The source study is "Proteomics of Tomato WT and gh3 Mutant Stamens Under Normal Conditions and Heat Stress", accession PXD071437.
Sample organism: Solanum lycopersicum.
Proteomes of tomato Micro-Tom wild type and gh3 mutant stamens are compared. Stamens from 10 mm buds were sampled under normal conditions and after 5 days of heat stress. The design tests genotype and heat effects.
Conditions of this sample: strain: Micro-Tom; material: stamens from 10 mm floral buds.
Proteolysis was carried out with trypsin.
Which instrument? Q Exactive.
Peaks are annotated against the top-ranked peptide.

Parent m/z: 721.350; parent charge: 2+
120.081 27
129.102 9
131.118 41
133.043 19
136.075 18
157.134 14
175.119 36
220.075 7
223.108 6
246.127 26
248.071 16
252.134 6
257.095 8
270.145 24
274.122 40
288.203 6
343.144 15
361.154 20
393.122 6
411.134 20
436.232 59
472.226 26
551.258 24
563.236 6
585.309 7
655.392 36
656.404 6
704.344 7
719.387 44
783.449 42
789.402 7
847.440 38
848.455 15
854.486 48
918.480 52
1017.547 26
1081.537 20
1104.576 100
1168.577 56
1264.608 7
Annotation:
175.119  y1 +R
288.203  y2 +I
719.387  y6
847.440  y7 +Q
918.480  y8 +A
1081.537  y9 +Y
1168.577  y10 +S
274.122  b2 +IC(+57.02)
361.154  b3 +S
655.392  y6-64
783.449  y7-64
854.486  y8-64
1017.547  y9-64
1104.576  y10-64
1264.608  y11-64
343.144  b3-18
246.127  a2
393.122  internal C(+57.02)SY-18
411.134  internal C(+57.02)SY
133.043  immonium C(cam)
136.075  immonium Y
Assignment: IC(+57.02)SYAQGM(+15.99)NLIR (confidence 0.50); else IC(+57.02)SYAQGM(+15.99)NLLR (confidence 0.50)
These differ only by I and L, which have the same mass.
Neutral mass: 1440.685 Da